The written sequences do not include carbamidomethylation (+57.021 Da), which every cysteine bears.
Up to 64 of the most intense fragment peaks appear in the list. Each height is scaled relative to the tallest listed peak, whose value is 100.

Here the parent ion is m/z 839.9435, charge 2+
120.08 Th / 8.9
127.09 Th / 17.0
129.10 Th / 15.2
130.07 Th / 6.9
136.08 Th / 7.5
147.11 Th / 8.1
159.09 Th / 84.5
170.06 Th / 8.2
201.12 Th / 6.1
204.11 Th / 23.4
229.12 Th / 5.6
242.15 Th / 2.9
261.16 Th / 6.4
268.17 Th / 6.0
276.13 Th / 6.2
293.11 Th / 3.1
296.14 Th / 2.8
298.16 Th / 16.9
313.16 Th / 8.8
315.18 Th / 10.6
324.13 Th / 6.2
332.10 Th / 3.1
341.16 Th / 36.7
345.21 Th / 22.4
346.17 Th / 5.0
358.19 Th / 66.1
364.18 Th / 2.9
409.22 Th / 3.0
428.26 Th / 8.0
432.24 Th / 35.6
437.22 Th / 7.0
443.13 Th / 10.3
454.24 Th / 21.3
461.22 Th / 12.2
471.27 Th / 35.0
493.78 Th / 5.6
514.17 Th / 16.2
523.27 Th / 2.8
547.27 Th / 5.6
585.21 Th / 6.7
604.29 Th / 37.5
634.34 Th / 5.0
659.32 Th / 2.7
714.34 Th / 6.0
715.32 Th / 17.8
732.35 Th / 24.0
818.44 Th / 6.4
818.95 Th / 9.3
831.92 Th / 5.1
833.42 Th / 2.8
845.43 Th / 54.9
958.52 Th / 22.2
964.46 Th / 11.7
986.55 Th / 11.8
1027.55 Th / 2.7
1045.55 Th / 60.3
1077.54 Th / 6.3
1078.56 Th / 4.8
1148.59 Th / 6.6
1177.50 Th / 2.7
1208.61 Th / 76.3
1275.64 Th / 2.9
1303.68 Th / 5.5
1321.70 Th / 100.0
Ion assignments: y1 at 147.11; y3 at 345.21; y4 at 432.24; y5 at 547.27; y6 at 604.29; y7 at 732.35; y8 at 845.43; y9 at 958.52; y10 at 1045.55; y11 at 1208.61; y12 at 1321.70; b2 at 358.19; b3 at 471.27; b4 at 634.34; y1-H2O at 129.10; y7-H2O at 714.34; y7-NH3 at 715.32; y10-H2O at 1027.55; y12-H2O at 1303.68; b2-NH3 at 341.16; b3-NH3 at 454.24; internal SI at 201.12; internal LQ at 242.15; internal LYS-H2O at 346.17; internal LYS at 364.18; Imm-Y at 136.08; Imm-W at 159.09
Match: [Carbamyl]-WKLYSILQGDSPTK
Reliability: 75%
Runners-up: WK[Carbamyl]LYSILQGDSPTK (confidence 25%)
Too few site-determining ions to place the modification firmly.
Organism: Homo sapiens

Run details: The material is from Homo sapiens. Sample details: strain: LoVo. The protease used was trypsin. Fragmentation was done with HCD.